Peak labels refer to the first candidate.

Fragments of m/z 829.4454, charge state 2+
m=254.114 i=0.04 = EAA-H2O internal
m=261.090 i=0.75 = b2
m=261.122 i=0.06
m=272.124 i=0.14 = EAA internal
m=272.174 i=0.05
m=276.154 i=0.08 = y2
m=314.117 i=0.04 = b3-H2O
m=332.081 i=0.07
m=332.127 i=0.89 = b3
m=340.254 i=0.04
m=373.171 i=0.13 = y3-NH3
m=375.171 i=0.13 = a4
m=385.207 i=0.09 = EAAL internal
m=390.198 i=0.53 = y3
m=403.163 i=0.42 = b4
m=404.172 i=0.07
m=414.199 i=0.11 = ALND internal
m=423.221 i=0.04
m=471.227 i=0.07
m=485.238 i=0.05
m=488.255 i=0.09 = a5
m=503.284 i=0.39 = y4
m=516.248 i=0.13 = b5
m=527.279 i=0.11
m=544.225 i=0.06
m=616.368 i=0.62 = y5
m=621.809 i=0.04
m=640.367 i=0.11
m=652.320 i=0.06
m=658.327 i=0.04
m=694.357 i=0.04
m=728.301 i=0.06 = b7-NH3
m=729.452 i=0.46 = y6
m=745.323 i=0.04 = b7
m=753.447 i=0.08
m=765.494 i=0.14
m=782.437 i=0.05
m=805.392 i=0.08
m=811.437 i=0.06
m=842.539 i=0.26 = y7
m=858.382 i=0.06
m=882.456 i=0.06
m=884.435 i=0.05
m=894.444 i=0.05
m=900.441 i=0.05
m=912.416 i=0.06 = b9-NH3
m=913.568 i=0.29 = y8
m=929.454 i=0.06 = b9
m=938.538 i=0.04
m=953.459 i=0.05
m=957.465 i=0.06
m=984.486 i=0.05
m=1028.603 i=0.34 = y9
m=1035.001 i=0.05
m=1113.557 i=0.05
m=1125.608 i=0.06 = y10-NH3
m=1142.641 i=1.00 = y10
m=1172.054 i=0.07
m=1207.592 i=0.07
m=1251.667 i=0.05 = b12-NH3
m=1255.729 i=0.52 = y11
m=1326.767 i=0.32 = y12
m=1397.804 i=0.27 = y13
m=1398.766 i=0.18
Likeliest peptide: MEAALNDALILINEK
ID confidence: 99%
Modifications: none
Elemental formula: C72H124N18O24S
Calculated mass: 1656.8757 Da
Intensity explained: 79%
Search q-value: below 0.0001
From protein: Chaperonin GroEL 2 (groEL2, Q1D2S1)
Protein positions: 210-224
Taxon: Myxococcus xanthus
Observed mass: 1656.876 Da
Stretches of unproven order: M1-E2, E14-K15

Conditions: Material from Myxococcus xanthus was analysed. Recorded for this sample: material: cells; treatment: biotin 100 µM and cephalexin 35 µg/ml; time: 4 h; medium: 1% CTT liquid medium; extract: streptavidin enrichment of biotinylated proteins, on-bead tryptic digest. Protease: trypsin. Acquisition details: instrument Orbitrap Exploris 480, fragmentation HCD.